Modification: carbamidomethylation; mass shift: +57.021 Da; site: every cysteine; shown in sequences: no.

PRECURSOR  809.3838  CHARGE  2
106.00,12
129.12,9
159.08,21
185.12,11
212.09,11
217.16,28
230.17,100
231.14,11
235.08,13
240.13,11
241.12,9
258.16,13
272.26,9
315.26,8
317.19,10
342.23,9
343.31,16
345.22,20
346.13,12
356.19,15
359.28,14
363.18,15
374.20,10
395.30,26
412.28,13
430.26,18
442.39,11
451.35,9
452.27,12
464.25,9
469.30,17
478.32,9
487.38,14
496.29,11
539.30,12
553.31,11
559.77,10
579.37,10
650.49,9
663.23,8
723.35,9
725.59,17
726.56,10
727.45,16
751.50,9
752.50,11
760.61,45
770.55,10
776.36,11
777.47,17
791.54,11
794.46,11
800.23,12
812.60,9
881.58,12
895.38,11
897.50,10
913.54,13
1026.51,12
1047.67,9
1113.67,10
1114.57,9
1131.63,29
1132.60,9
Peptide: SAALSGPPAETTATQES
Est. probability: 0.99
Alternative assignments: n/a
Formula: C66H108N18O29
Precursor error: +0.1 ppm
Intensity explained: 41%
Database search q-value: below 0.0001
Source protein: Transmembrane protein (TGME49_209170, A0A125YYQ0)
Location: 400-416
Organism: Toxoplasma gondii
Observed mass: 1616.753 Da
Order not shown by the fragments: S1-A2, P7-A9, T11-A13
Fragment matches:
ion	m/z
y1	106.00
b2	159.08
b3-H2O	212.09
y2-H2O	217.16
b3	230.17
y2	235.08
a4	315.26
b4	343.31
y3-H2O	345.22
y3	363.18
b5-H2O	412.28
b5	430.26
y4	464.25
b6-H2O	469.30
b6	487.38
b9	752.50
b10	881.58
y11	1131.63
y11 iso1	1132.60

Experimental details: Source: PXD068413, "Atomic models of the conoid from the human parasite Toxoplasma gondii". Source organism: Toxoplasma gondii. The digestion used trypsin. The measurements were made on Orbitrap Eclipse. Low-resolution MS/MS; allow 0.5 m/z on fragment masses.